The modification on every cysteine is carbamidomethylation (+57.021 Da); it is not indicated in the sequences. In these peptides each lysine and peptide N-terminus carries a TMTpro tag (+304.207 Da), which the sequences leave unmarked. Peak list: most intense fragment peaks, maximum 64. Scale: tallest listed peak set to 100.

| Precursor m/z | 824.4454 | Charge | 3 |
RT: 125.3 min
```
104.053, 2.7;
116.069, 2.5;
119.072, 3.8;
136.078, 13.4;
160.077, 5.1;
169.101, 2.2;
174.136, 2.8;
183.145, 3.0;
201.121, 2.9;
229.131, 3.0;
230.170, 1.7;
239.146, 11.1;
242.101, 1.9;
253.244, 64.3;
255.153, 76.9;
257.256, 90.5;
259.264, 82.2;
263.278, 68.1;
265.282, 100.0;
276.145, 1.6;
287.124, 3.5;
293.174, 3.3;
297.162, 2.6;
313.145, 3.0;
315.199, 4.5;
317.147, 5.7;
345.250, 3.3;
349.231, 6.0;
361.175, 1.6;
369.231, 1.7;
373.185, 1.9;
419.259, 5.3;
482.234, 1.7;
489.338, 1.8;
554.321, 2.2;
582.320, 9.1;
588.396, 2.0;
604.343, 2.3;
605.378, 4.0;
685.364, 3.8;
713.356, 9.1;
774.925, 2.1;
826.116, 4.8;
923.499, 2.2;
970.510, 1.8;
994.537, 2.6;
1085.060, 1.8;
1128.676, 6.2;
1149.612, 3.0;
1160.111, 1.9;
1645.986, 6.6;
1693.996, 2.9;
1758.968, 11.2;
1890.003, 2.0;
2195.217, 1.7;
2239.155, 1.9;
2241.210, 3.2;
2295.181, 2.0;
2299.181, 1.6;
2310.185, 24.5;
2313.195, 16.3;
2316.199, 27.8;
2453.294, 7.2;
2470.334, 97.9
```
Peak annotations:
1128.676 → y7
774.925 → y11^2+
1758.968 → y13
1890.003 → y14
419.259 → b1
582.320 → b2
713.356 → b3
923.499 → b5
994.537 → b6
554.321 → a2
685.364 → a3
104.053 → immonium M
136.078 → immonium Y
Best candidate: NYMPLAFSDKYSLGTR (good)
Elemental formula: C100[13C]14H177N23[15N]4O31S
Theoretical neutral mass: 2470.3176 Da
Error: -1.3 ppm
Backbone bonds with an ion: 6 of 15
Neutral mass: 2470.314 Da

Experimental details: The material is from Cricetulus griseus. Conditions of this sample: run type: fraction series; strain: CHO-K1 GS; material: cells; extract: tryptic peptides, high pH reversed-phase fraction; fraction: fraction 4. Proteins were cut into peptides with trypsin. MS/MS acquired on timsTOF Pro.